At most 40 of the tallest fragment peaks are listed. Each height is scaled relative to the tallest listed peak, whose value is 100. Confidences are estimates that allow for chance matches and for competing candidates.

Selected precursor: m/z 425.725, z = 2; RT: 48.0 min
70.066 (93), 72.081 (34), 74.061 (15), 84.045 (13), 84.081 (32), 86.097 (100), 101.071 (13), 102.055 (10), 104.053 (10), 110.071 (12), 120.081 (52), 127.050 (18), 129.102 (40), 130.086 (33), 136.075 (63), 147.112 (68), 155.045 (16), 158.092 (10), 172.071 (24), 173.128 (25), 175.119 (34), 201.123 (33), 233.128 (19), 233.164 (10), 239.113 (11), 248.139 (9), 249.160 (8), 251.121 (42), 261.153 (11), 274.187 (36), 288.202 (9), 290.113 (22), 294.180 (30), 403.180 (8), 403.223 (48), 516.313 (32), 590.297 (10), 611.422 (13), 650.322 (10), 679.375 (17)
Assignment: GNYIEVR 98%
Explained intensity: 36%
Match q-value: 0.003
Measured neutral mass: 849.435 Da
Order taken from the database: G1-N2, I4-E5
What each peak is: 175.119 -> y1, 274.187 -> y2, 516.313 -> y4, 679.375 -> y5, 172.071 -> b2, 158.092 -> y1-NH3, 155.045 -> b2-NH3, 72.081 -> V immonium, 84.045 -> E-H2O immonium, 86.097 -> L/I immonium, 102.055 -> E immonium, 136.075 -> Y immonium

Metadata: In terms of species, the sample is from Mus musculus. Sample conditions: genotype: wild type. The proteins were cleaved with trypsin. These are HCD spectra acquired on Q Exactive Plus.